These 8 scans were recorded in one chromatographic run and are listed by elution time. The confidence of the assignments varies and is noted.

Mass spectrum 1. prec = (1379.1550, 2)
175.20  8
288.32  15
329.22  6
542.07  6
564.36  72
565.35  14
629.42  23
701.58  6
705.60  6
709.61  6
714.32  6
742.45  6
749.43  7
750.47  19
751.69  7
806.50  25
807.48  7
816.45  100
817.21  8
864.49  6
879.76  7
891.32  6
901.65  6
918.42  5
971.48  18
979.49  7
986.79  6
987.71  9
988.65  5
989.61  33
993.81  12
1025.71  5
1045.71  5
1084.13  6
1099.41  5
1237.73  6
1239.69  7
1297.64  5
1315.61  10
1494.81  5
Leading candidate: Q(deam)LAMMQTPHHFFSPDPFERNLGR
Match confidence: 0.30
Not ruled out: QLAMMQTPHHFFSPDPFERN(deam)LGR (prob. 0.15); QLAMMQ(deam)TPHHFFSPDPFERNLGR (prob. 0.10); none of these (prob. 0.45)
Peak assignments, assuming the first:
| m/z | ion |
|---|---|
| 175.20 | y(1) |
| 891.32 | y(7) |
| 971.48 | y(8)-NH3 |

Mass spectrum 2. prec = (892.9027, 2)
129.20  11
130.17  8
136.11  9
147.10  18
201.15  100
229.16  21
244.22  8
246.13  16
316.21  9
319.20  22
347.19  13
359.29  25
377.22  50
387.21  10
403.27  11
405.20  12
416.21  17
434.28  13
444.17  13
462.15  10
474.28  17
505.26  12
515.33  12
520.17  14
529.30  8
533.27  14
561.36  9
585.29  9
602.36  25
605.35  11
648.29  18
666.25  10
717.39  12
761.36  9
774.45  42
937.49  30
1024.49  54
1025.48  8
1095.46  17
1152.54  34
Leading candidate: DISN(-nh3)GYGASYGDQDIVK
Match confidence: 0.70
Not ruled out: none of these (prob. 0.30)
Peak assignments:
| m/z | ion |
|---|---|
| 147.10 | y(1) |
| 246.13 | y(2) |
| 359.29 | y(3) |
| 474.28 | y(4) |
| 602.36 | y(5) |
| 717.39 | y(6) |
| 774.45 | y(7) |
| 937.49 | y(8) |
| 1024.49 | y(9) |
| 1095.46 | y(10) |
| 1152.54 | y(11) |
| 229.16 | b(2) |
| 316.21 | b(3) |
| 761.36 | b(8) |
| 129.20 | y(1)-H2O |
| 585.29 | y(5)-NH3 |
| 201.15 | a(2) |
| 605.35 | a(6) |
| 136.11 | Imm-Y |
| 1025.48 | y(9) M+1 |

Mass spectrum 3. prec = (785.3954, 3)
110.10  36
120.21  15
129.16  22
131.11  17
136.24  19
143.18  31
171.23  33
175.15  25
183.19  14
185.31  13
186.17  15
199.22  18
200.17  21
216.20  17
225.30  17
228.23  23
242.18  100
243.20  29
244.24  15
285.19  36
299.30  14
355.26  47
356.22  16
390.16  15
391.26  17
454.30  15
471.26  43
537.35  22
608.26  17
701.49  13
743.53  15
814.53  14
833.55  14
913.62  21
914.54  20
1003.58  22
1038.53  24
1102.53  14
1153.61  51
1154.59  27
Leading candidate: VANLEFN(deam)QFHPTALYHPQAR
Match confidence: 0.45
Not ruled out: VANLEFNQ(deam)FHPTALYHPQAR (prob. 0.30); none of these (prob. 0.25)
The site of the modification is ambiguous.
Peak assignments, assuming the first:
| m/z | ion |
|---|---|
| 175.15 | y(1) |
| 471.26 | y(4) |
| 608.26 | y(5) |
| 1153.61 | y(10) |
| 171.23 | b(2) |
| 285.19 | b(3) |
| 228.23 | y(2)-H2O |
| 454.30 | y(4)-NH3 |
| 1038.53 | y(9)-H2O |
| 143.18 | a(2) |
| 110.10 | Imm-H |
| 120.21 | Imm-F |
| 1154.59 | y(10) M+1 |

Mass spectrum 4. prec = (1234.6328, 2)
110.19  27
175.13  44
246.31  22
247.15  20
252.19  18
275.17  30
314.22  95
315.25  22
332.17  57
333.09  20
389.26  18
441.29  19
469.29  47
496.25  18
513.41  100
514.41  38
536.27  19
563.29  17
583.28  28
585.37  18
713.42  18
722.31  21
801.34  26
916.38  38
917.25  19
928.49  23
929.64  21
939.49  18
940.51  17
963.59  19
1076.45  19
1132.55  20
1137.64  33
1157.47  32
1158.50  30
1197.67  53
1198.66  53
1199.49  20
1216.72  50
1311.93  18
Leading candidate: GHHHNFADLQIPTASQTVPGIAR with an M+1 precursor
Match confidence: 0.98
Chemical formula: C108H167N35O32; Calculated monoisotopic mass: 2466.2516 Da; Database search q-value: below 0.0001; Order taken from the database: G1-H3, F6-A7, L9-Q10, P12-A14, S15-Q16, T17-V18, P19-I21
Peak assignments:
| m/z | ion |
|---|---|
| 175.13 | y(1) |
| 246.31 | y(2) |
| 513.41 | y(5) |
| 713.42 | y(7) |
| 928.49 | y(9) |
| 1197.67 | y(12) |
| 332.17 | b(3) |
| 469.29 | b(4) |
| 583.28 | b(5) |
| 801.34 | b(7) |
| 916.38 | b(8) |
| 1157.47 | b(10) |
| 496.25 | y(5)-NH3 |
| 314.22 | b(3)-H2O |
| 441.29 | a(4) |
| 110.19 | Imm-H |
| 514.41 | y(5) M+1 |
| 917.25 | b(8) M+1 |
| 1158.50 | b(10) M+1 |

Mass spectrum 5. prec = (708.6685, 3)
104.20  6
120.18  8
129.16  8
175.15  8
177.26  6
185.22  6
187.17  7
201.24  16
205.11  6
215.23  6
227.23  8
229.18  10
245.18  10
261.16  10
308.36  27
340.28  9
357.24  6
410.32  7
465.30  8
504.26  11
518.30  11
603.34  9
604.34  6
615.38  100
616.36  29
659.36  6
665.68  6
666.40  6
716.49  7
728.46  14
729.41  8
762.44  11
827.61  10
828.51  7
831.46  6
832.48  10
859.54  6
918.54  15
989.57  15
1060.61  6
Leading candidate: GFMEVETPM(ox)MQVIPGGASAR
Match confidence: 0.90
Chemical formula: C90H146N24O29S3; Calculated monoisotopic mass: 2122.9850 Da; Order taken from the database: G1-F2, M3-E4, V5-E6, T7-Q11, G16-A19
Peak assignments:
| m/z | ion |
|---|---|
| 175.15 | y(1) |
| 518.30 | y(6) |
| 615.38 | y(7) |
| 308.36 | y(7)^2+ |
| 728.46 | y(8) |
| 827.61 | y(9) |
| 716.49 | y(14)^2+ |
| 205.11 | b(2) |
| 465.30 | b(4) |
| 832.48 | b(15)^2+ |
| 229.18 | y(2)-NH3 |
| 187.17 | b(2)-H2O |
| 177.26 | a(2) |
| 104.20 | Imm-M |
| 120.18 | Imm-F |
| 616.36 | y(7) M+1 |
| 729.41 | y(8) M+1 |
| 828.51 | y(9) M+1 |

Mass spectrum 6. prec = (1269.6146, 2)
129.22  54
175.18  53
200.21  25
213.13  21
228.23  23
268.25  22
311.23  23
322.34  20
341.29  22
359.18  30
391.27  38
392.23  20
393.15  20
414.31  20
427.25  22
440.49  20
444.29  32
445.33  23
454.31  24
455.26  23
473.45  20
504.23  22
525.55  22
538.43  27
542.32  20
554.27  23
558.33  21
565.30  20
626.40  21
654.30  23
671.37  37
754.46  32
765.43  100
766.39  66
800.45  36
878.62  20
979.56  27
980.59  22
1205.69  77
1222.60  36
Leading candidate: AKEDNIEMQGTVLETLPN(deam)TMFR
Match confidence: 0.40
Not ruled out: none of these (prob. 0.60)
Peak assignments:
| m/z | ion |
|---|---|
| 175.18 | y(1) |
| 322.34 | y(2) |
| 554.27 | y(4) |
| 980.59 | y(8) |
| 1222.60 | y(10) |
| 200.21 | b(2) |
| 444.29 | b(4) |
| 558.33 | b(5) |
| 671.37 | b(6) |
| 800.45 | b(7) |
| 311.23 | b(3)-H2O |
| 427.25 | b(4)-NH3 |
| 654.30 | b(6)-NH3 |

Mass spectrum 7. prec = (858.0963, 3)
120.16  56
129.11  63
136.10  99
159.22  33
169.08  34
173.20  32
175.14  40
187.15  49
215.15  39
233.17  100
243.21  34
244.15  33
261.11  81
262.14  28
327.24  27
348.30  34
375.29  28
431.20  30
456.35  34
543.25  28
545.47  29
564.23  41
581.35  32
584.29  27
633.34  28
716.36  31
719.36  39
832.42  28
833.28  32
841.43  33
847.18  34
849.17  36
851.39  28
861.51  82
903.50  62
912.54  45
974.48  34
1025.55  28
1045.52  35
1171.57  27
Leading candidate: PYSTDSTVPAASAGELIAHALQMNK
Match confidence: 0.90
Chemical formula: C111H178N30O38S; Calculated monoisotopic mass: 2571.2639 Da; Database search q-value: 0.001; Order taken from the database: P1-S3, T4-D5, S6-V8, P9-L16, H19-A20, L21-K25
Peak assignments:
| m/z | ion |
|---|---|
| 633.34 | y(5) |
| 841.43 | y(7) |
| 912.54 | y(8) |
| 1025.55 | y(9) |
| 861.51 | y(17)^2+ |
| 348.30 | b(3) |
| 564.23 | b(5) |
| 851.39 | b(8) |
| 129.11 | y(1)-H2O |
| 431.20 | b(4)-H2O |
| 233.17 | a(2) |
| 243.21 | y(2)-H2O or b(2)-H2O |
| 261.11 | y(2) or b(2) |
| 136.10 | Imm-Y |

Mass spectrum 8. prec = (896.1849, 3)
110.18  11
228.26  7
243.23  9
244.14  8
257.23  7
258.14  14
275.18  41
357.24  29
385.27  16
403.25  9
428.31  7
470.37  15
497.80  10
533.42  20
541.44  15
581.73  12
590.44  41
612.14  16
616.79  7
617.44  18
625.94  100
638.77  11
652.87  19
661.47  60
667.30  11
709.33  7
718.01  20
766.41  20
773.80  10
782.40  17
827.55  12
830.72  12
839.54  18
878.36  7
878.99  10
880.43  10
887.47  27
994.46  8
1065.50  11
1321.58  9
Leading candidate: VVGTEARGFLFGAPVALGLGVGFVPVR with an M+1 precursor
Match confidence: 0.30
Not ruled out: none of these (prob. 0.70)
Peak assignments:
| m/z | ion |
|---|---|
| 470.37 | y(4) |
| 617.44 | y(5) |
| 830.72 | y(8) |
| 1065.50 | y(21)^2+ |
| 357.24 | b(4) |
| 257.23 | y(2)-NH3 |
| 228.26 | a(3) |

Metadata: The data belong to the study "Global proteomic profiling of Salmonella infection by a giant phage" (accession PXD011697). Source species: Salmonella phage SPN3US. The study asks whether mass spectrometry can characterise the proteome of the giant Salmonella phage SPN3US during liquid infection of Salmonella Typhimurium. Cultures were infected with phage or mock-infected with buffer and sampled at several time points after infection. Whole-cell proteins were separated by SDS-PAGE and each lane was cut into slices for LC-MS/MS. Recorded for this sample: material: cells; medium: M9CA medium with glucose. The proteins were cleaved with trypsin. Measurements were performed with Orbitrap Fusion Lumos as the instrument. Fragments were measured at unit resolution, so match them within 0.5 m/z.